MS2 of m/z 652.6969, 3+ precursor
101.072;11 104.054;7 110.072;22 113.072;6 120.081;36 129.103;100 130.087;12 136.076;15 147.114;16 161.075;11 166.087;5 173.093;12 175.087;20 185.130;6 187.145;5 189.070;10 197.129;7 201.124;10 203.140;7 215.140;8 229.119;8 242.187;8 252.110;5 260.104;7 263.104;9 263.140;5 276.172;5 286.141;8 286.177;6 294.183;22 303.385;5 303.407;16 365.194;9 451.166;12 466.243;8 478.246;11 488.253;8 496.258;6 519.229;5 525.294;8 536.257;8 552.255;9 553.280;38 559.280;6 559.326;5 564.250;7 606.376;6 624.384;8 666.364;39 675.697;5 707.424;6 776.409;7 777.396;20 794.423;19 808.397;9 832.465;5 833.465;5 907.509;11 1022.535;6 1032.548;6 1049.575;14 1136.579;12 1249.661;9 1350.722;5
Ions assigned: {"y1 +K": 147.114, "y2 +F": 294.183, "y3 +W[Oxidation]": 496.258, "y4 +G": 553.280, "y5 +I": 666.364, "y6 +Q": 794.423, "y7 +L": 907.509, "y8 +D": 1022.535, "y9 +N": 1136.579, "y10 +L": 1249.661, "y11 +T": 1350.722, "b2 +IK": 242.187, "b5 +LNH": 606.376, "b6 +T": 707.424, "b9 +LND": 1049.575, "b9^2+": 525.294, "y1-H2O": 129.103, "y1-NH3": 130.087, "y2-H2O": 276.172, "y3-H2O": 478.246, "y4-NH3": 536.257, "y6-NH3": 777.396, "b9-NH3": 1032.548, "internal TL-CO": 187.145, "internal TL-H2O": 197.129, "internal DL-CO": 201.124, "internal TL": 215.140, "internal DL": 229.119, "internal NH": 252.110, "internal GW[Oxidation]": 260.104, "internal LNH": 365.194, "internal LNHT": 466.243, "Imm-Q": 101.072, "Imm-H": 110.072, "Imm-F": 120.081}
Match: IKLNHTLNDLQIGW[Oxidation]FK (0.90)
Modifications: oxidation on W14
Chemical formula: C91H142N24O24
Mass error: +3.1 ppm
Matched intensity: 68%
Bonds covered: 12 of 15
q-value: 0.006
From protein: Aconitate hydratase, mitochondrial (mAcon1, Q9VIE8)
Position in protein: 759-774
Protein's organism: Drosophila melanogaster
Measured neutral mass: 1955.069 Da
Order not fixed by the main ion series: I1-K2, L3-H5

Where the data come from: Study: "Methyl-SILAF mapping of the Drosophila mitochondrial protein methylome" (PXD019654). Species: Drosophila melanogaster. The digest was prepared with trypsin. Fragmentation method: HCD.